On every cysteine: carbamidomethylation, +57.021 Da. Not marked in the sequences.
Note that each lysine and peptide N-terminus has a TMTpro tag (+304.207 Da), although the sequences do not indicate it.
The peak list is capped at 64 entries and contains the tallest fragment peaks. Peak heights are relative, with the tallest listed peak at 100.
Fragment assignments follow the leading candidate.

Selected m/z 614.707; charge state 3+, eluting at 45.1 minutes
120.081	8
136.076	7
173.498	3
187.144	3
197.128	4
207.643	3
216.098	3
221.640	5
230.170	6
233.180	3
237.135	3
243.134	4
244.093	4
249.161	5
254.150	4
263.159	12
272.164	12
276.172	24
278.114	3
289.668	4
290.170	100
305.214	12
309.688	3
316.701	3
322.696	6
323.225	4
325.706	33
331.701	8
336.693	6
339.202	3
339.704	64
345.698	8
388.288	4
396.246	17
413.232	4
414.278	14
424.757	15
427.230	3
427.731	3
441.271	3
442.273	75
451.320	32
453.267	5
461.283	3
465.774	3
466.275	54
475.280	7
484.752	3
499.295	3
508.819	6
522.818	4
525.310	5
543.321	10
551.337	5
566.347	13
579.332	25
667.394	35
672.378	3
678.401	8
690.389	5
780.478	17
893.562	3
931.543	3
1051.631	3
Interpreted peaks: b1++ at 221.640 | HV internal at 237.135 | b2++ at 290.170 | intact tag at 305.214 | b3++ at 339.704 | b4++ at 396.246 | a1+ at 414.278 | b5++ at 424.757 | b1+ at 442.273 | y1+ at 451.320 | b6-H2O++ at 466.275 | b6++ at 475.280 | b7-H2O++ at 522.818 | a2+ at 551.337 | y2+ at 566.347 | b2+ at 579.332 | y3+ at 667.394 | b3+ at 678.401 | y4+ at 780.478 | y5+ at 893.562 | b6-H2O+ at 931.543 | y7+ at 1051.631
Peptide call: HHVLGTIITDK
Confidence: firm
Explained intensity: 67% | Backbone bonds with an ion: 10 of 10 | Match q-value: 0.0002 | Species: Rattus norvegicus | Neutral mass: 1841.099 Da | Order not shown by the fragments: none

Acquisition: The sample originates from Rattus norvegicus. The sample: material: whole brain. Proteins were subjected to digestion with trypsin. Tandem mass spectra were obtained on Orbitrap Fusion by means of HCD fragmentation.